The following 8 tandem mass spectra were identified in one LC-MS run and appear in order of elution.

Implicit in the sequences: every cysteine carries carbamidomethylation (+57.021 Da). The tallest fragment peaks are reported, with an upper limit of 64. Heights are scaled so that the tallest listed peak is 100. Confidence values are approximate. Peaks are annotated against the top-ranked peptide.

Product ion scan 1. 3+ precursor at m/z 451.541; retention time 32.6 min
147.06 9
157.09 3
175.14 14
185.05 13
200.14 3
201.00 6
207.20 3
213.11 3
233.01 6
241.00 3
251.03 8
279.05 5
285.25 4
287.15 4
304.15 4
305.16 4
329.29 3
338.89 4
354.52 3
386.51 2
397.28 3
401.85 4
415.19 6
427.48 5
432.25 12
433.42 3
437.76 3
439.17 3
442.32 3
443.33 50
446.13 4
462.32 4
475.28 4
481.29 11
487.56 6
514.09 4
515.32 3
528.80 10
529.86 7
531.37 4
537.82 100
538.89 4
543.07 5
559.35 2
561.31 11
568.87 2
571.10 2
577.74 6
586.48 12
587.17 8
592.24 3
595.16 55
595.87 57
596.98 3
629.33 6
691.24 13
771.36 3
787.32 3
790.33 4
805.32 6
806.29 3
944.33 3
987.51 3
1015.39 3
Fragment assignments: y1 +R (175.14), y2 +E (304.15), y3 +Q (432.25), y4 +E (561.31), y6 +ED (805.32), y7 2+ +R (481.29), y8 2+ +L (537.82), y9 2+ +D (595.16), b2 +YD (279.05), y1-H2O (157.09), y2-NH3 (287.15), y3-NH3 (415.19), y6-H2O (787.32), y8-H2O 2+ (528.80), y9-H2O 2+ (586.48), a2 (251.03), y3 isotope (433.42), y6 isotope (806.29)
First choice: YDLREDEQER (confidence 0.99)

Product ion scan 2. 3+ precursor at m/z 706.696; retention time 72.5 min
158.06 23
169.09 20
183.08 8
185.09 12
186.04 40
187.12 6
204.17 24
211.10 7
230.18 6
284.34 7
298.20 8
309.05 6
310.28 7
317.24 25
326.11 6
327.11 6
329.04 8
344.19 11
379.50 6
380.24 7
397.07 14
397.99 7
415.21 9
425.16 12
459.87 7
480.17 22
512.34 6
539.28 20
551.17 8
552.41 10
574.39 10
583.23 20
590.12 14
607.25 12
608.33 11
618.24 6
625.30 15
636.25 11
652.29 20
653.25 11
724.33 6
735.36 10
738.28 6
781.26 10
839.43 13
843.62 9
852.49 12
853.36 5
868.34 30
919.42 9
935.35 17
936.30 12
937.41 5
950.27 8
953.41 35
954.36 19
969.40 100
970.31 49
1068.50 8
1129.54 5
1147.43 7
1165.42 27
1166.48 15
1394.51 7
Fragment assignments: y2 +GK (204.17), y3 +I (317.24), y4 +Y (480.17), y5 +A (551.17), y6 +T (652.29), y7 +E (781.26), y8 +S (868.34), y9 +T (969.40), y10 +V (1068.50), y11 +P (1165.42), y11 2+ (583.23), y13 +DN (1394.51), y16 2+ +PIV (852.49), b2 +NA (186.04), b4 +GT (344.19), b5 +A (415.21), b6 +P (512.34), b7 +I (625.30), b8 +V (724.33), b9 +D (839.43), b10 +N (953.41), y11-H2O 2+ (574.39), y14-H2O 2+ (738.28), y16-H2O 2+ (843.62), b2-NH3 (169.09), b4-H2O (326.11), b5-H2O (397.07), b7-H2O (607.25), b10-H2O (935.35), a2 (158.06), y6 isotope (653.25), b10-H2O isotope (936.30), b10 isotope (954.36), y9 isotope (970.31), y11 isotope (1166.48)
First choice: NAGTAPIVDNPVTSETAYIGK (confidence 0.99)

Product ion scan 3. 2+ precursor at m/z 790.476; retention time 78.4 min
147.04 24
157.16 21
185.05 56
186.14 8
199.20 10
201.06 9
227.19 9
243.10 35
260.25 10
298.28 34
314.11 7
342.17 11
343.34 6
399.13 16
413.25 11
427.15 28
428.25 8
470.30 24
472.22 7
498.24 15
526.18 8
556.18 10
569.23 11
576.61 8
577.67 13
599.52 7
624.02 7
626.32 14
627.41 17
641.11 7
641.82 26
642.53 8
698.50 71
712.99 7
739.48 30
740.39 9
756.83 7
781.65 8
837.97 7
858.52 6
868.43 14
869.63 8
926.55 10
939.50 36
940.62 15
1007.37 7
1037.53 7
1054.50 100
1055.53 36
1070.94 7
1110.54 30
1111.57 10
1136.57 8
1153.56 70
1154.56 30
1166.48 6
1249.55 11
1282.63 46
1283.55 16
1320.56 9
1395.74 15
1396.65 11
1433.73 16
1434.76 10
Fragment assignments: y1 +K (147.04), y2 +L (260.25), y4 +PI (470.30), y5 +R (626.32), y6 +L (739.48), y7 +E (868.43), y8 +A (939.50), y9 +D (1054.50), y10 +V (1153.56), y11 +E (1282.63), y11 2+ (641.82), y12 +L (1395.74), y12 2+ (698.50), b2 +AL (185.05), b3 +L (298.28), b4 +E (427.15), b5 +V (526.18), b10 (1110.54), b12 +PI (1320.56), b13 +L (1433.73), y2-NH3 (243.10), y9-NH3 (1037.53), y10-NH3 (1136.57), a2 (157.16), a4 (399.13), a5 (498.24), precursor-H2O 2+ (781.65), b4 isotope (428.25), y6 isotope (740.39), y7 isotope (869.63), y8 isotope (940.62), y9 isotope (1055.53), b10 isotope (1111.57), y10 isotope (1154.56), y11 isotope (1283.55), y12 isotope (1396.65), b13 isotope (1434.76)
First choice: ALLEVDAELRPILK (confidence 0.99)

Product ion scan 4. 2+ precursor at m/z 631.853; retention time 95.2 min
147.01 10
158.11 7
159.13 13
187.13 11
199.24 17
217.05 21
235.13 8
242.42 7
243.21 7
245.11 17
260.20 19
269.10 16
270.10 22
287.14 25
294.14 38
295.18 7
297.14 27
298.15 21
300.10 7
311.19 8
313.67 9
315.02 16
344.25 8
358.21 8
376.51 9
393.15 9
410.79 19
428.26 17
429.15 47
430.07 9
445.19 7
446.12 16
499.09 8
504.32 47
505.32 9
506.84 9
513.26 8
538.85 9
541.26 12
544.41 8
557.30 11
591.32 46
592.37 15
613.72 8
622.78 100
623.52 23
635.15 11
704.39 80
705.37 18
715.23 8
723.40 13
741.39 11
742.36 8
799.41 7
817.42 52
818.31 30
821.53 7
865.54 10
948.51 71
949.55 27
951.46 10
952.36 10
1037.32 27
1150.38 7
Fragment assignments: y1 +K (147.01), y2 +F (294.14), y4 +PI (504.32), y5 +S (591.32), y6 +L (704.39), y7 +I (817.42), y8 +M (948.51), b2 +QW (315.02), b3 +M (446.12), y7-H2O (799.41), b2-H2O (297.14), b3-NH3 (429.15), b4-H2O (541.26), b6-H2O (741.39), b8-H2O (951.46), a2 (287.14), precursor-H2O 2+ (622.78), imm W (159.13), b3-NH3 isotope (430.07), y4 isotope (505.32), y5 isotope (592.37), y6 isotope (705.37), y7 isotope (818.31), y8 isotope (949.55)
First choice: QWMILSPIFK (confidence 0.99)

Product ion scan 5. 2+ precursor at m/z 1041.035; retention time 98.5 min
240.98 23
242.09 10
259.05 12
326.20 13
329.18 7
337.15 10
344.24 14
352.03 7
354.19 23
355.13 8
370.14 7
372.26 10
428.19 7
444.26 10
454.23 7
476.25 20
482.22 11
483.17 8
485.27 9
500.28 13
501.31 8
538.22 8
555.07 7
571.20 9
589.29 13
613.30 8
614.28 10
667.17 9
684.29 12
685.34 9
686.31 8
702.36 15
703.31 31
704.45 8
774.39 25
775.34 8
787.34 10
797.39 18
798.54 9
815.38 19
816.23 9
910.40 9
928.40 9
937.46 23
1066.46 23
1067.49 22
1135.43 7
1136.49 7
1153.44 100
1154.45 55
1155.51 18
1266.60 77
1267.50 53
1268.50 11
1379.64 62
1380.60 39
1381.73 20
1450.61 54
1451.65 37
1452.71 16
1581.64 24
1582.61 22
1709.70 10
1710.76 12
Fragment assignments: y4 (476.25), y5 +L (589.29), y6 +N (703.31), y7 +A (774.39), y8 +Y (937.46), y9 +E (1066.46), y10 +S (1153.44), y11 +L (1266.60), y12 +L (1379.64), y13 +A (1450.61), y14 +M (1581.64), y15 +Q (1709.70), b4 (259.05), b5 +I (372.26), b6 +Q (500.28), b8 +MA (702.36), b9 +L (815.38), b10 +L (928.40), y5-H2O (571.20), y10-H2O (1135.43), b4-H2O (240.98), b5-H2O (354.19), b6-H2O (482.22), b7-H2O (613.30), b7-NH3 (614.28), b8-H2O (684.29), b9-H2O (797.39), b10-H2O (910.40), a9 (787.34), y3-NH3 or a5 (344.24), y6 isotope (704.45), y7 isotope (775.34), b9-H2O isotope (798.54), b9 isotope (816.23), y10 isotope (1154.45), y11 isotope (1267.50), y12 isotope (1380.60), y13 isotope (1451.65), y14 isotope (1582.61), y15 isotope (1710.76)
First choice: GGGSIQMALLSEYANLDTLK (confidence 0.99)

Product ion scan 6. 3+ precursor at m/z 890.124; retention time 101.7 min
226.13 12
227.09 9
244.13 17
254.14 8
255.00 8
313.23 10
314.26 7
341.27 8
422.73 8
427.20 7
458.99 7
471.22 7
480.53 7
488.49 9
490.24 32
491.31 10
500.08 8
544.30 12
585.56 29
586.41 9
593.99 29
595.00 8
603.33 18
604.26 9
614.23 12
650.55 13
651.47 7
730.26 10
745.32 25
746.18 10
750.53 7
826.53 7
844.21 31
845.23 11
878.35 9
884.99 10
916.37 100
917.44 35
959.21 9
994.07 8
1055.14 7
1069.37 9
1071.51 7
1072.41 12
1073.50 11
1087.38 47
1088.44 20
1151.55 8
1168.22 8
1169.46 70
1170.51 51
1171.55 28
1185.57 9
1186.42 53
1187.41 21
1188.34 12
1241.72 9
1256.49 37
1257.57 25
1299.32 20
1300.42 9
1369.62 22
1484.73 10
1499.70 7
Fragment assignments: y4 (490.24), y5 +L (603.33), y8 +PTD (916.37), y8 2+ (458.99), y10 +GV (1072.41), y11 +P (1169.46), y12 +S (1256.49), y13 +I (1369.62), y22 2+ (1185.57), b6 (614.23), b7 +M (745.32), b8 +V (844.21), b8 2+ (422.73), b9 +D (959.21), b10 +Q (1087.38), b10 2+ (544.30), b11 +V (1186.42), b12 +I (1299.32), b12 2+ (650.55), b14 +IS (1499.70), b14 2+ (750.53), y11-H2O (1151.55), b10-H2O (1069.37), b11-H2O (1168.22), y4 isotope (491.31), y5 isotope (604.26), b7 isotope (746.18), b8 isotope (845.23), y8 isotope (917.44), b10 isotope (1088.44), y11 isotope (1170.51), b11 isotope (1187.41), y12 isotope (1257.57), b12 isotope (1300.42)
First choice: NPSGEEMVDQVIISPGVPTDLPFVK (confidence 0.95)

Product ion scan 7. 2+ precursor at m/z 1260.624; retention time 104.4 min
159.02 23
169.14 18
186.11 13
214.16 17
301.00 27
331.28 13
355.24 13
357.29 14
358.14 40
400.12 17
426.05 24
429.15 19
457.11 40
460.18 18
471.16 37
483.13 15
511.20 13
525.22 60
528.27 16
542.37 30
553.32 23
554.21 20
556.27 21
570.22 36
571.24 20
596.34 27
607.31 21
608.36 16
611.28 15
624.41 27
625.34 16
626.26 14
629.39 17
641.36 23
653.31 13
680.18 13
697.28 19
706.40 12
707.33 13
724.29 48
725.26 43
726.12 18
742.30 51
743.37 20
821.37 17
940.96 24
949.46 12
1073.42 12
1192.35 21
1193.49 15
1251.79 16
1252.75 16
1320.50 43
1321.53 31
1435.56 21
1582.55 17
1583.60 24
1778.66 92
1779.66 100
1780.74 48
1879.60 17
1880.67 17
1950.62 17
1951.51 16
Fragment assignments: y3 +ALK (331.28), y4 +E (460.18), y5 +F (607.31), y6 +V (706.40), y8 +QD (949.46), y10 +NE (1192.35), y12 +GA (1320.50), y13 +D (1435.56), y14 +F (1582.55), y16 +PV (1778.66), y17 +T (1879.60), y18 +A (1950.62), b3 +LGW (357.29), b4 +N (471.16), b5 +V (570.22), b6 +A (641.36), b7 +T (742.30), b5-NH3 (553.32), b6-NH3 (624.41), b7-H2O (724.29), a5 (542.37), y7 or b8-H2O (821.37), precursor-H2O 2+ (1251.79), imm W (159.02), b7 isotope (743.37), y10 isotope (1193.49), y12 isotope (1321.53), y16 isotope (1779.66), y17 isotope (1880.67), y18 isotope (1951.51)
First choice: LGWNVATPVFDGANEQDVFEALK (confidence 0.99)

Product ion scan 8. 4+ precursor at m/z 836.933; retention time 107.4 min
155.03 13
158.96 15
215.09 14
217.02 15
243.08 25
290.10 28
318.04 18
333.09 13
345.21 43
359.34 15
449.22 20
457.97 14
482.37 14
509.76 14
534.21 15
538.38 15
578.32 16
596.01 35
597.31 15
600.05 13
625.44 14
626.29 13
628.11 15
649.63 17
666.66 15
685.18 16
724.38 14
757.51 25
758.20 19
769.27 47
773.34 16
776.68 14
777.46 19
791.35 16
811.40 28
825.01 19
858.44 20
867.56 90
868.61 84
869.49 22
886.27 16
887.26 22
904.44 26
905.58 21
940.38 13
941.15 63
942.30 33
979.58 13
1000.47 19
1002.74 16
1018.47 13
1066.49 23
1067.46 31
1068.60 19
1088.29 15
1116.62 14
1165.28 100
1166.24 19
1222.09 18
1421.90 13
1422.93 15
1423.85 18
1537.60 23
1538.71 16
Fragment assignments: y3 +PTK (345.21), y4 +H (482.37), y6 +EL (724.38), y10 (1066.49), y13 +GWI (1422.93), y14 2+ +N (769.27), y17 2+ +FPV (940.38), b2 +EL (243.08), b7 (757.51), b8 +F (904.44), b9-NH3 (1000.47), a2 (215.09), y5-NH3 or y16 3+ (578.32), imm W (158.96)
First choice: ELISEANFLPGYMFPVNGWIASALELHPTK (confidence 0.90)

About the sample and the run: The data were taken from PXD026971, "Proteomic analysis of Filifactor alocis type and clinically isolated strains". The sample comes from Filifactor alocis. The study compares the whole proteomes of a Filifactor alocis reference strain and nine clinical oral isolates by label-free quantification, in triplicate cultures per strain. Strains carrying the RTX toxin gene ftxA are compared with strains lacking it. Conditions of this sample: material: cells; medium: fastidious anaerobe agar; time: 3 days; extract: tryptic digest (PreOmics iST). Cleaved with trypsin. Spectra were acquired by HCD fragmentation; the instrument was Orbitrap Fusion. Low-resolution MS/MS; allow 0.5 m/z on fragment masses.